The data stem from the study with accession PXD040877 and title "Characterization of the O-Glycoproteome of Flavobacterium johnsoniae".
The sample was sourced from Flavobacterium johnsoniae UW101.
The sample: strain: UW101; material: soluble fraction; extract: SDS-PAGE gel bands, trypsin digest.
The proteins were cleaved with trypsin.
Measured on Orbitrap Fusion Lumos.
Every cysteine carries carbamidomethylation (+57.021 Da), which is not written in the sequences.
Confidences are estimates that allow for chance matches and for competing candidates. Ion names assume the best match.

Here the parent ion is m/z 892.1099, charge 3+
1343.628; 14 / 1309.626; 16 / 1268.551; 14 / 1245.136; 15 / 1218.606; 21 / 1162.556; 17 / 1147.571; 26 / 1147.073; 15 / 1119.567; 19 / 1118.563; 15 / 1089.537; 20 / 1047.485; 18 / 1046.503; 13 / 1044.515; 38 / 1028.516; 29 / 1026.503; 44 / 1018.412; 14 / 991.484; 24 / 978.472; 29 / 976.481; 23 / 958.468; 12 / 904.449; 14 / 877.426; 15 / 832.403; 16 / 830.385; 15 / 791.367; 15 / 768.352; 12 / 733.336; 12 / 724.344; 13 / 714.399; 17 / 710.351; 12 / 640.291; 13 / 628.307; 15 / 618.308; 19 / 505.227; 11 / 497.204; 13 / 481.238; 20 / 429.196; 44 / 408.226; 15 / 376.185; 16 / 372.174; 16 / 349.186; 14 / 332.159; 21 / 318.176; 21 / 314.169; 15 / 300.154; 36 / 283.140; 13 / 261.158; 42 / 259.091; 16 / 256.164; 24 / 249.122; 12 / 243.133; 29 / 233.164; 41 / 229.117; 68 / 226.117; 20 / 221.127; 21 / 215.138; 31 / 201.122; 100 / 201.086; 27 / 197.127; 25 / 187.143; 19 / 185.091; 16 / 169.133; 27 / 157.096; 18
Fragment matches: 261.158: y2, 318.176: y3, 481.238: y4, 628.307: y5, 791.367: y6, 904.449: y7, 991.484: y8, 1343.628: y11, 714.399: b6, 976.481: b8, 1218.606: b10, 1028.516: y17-H2O++, 349.186: b6-NH3++, 958.468: b8-H2O, 877.426: b15-NH3++, 372.174: IEE internal, 376.185: IFD internal, 505.227: EIFD internal
Suggested sequence: KTIEEIFDIEITNHSLYFYGNK
Posterior probability: 99%
PTMs: none | Chemical formula: C124H184N28O38 | Calculated mass: 2673.3326 Da | Precursor mass error: -9.3 ppm | Matched intensity: 24% | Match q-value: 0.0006 | Protein: Ferric uptake regulation protein (Fjoh_2222, A5FHR4) | Residues: 127-148 | Neutral mass: 2673.308 Da | Order not fixed by the main ion series: K1-I6, F7-D8, I9-E10, T12-H14, N21-K22